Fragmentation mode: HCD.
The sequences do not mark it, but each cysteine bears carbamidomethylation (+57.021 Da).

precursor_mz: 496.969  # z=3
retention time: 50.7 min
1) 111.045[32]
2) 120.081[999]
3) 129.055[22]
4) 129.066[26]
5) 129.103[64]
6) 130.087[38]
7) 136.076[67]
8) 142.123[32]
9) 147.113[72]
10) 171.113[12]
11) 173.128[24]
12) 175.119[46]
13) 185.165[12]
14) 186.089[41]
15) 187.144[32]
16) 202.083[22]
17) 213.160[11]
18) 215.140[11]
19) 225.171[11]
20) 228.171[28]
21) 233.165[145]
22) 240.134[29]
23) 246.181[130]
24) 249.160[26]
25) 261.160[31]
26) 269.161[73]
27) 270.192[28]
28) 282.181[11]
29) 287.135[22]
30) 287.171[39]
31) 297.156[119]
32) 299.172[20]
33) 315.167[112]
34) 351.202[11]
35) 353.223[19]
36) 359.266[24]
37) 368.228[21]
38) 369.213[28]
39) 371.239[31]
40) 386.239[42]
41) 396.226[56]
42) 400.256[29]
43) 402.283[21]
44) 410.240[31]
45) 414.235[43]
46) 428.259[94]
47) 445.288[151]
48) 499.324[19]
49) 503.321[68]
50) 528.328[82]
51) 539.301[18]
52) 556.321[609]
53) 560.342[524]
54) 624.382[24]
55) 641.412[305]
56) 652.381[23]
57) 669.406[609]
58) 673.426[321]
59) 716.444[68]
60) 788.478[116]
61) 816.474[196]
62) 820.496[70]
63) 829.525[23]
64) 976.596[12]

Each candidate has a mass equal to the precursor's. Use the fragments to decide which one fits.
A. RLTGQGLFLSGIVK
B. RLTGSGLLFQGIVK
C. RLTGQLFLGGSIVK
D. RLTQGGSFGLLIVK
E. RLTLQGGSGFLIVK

Option: C; peptide: RLTGQLFLGGSIVK.

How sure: 99%
Fragment ions: 120.081: F immonium; 129.103: y1-H2O; 130.087: y1-NH3; 147.113: y1; 171.113: internal LG; 185.165: internal IV-CO; 186.089: internal GQ; 202.083: internal GGS; 213.160: internal IV; 215.140: y4-NH3^2; 228.171: y2-H2O; 233.165: internal LF-CO; 246.181: y2; 261.160: internal LF; 270.192: b2; 287.135: internal TGQ; 299.172: internal GQL; 315.167: internal LGGS; 359.266: y3; 371.239: b3; 428.259: b4; 503.321: y5; 528.328: a5; 556.321: b5; 560.342: y6; 641.412: a6; 652.381: b6-NH3; 669.406: b6; 673.426: y7; 788.478: a7; 816.474: b7; 820.496: y8